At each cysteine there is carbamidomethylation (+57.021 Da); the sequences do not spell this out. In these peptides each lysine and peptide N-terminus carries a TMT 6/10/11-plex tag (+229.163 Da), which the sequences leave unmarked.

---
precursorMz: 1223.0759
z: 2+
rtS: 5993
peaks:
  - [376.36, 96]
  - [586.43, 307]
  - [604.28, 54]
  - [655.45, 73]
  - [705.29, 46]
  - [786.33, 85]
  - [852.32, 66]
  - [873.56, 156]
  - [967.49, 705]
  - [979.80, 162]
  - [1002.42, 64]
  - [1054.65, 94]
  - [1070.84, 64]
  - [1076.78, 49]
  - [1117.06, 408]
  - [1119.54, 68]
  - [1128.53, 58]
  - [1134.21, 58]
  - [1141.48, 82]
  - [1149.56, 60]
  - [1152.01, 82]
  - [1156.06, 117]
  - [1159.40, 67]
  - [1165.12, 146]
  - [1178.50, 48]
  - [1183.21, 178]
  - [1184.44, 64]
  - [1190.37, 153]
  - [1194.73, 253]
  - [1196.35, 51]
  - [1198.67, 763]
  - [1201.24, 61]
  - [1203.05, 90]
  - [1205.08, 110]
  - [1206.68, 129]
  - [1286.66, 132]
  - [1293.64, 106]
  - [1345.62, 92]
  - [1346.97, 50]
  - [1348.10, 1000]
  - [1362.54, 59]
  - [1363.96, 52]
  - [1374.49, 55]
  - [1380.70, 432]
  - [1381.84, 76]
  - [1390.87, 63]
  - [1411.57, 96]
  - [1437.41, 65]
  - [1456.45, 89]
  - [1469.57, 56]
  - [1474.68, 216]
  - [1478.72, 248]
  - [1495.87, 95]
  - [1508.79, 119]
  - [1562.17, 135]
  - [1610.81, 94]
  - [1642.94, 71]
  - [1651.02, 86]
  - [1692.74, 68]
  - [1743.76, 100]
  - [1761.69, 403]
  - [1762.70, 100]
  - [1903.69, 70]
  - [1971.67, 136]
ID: TICTFDSSGFESMS[+79.9663]PIK [almost certain]
Mods: phosphorylation on S14; Molecular formula: C98[13C]8H168N21[15N]2O36PS2; Theoretical neutral mass: 2444.1410 Da; Precursor mass error: -1.6 ppm; Explained intensity: 51%; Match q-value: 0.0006; Protein's organism: Homo sapiens; Measured neutral mass: 2444.137 Da; Residues whose order the peaks leave open: T1-C3, S12-M13, P15-I16
Fragment assignments:
376.36 y1
586.43 y3
1478.72 y11
604.28 b3
705.29 b4
852.32 b5
967.49 b6
1054.65 b7
1141.48 b8
1198.67 b9
1345.62 b10
1474.68 b11
1692.74 b13
655.45 y4-H3PO4
873.56 y6-H3PO4
1149.56 y8-H3PO4
1206.68 y9-H3PO4
1286.66 y9-H2O
1293.64 y10-H3PO4
1380.70 y11-H3PO4
1495.87 y12-H3PO4
1642.94 y13-H3PO4
1743.76 y14-H3PO4
1761.69 b14-H3PO4
1381.84 y11-H3PO4 iso1
1762.70 b14-H3PO4 iso1

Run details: Sample species: Homo sapiens. Sample details: strain: HEK293T; material: cells; extract: phosphopeptide enrichment (Fe-NTA); fraction: 1. Proteins were digested with trypsin. Data were collected with CID fragmentation on Orbitrap Fusion Lumos. Fragment m/z values are accurate only to about 0.5.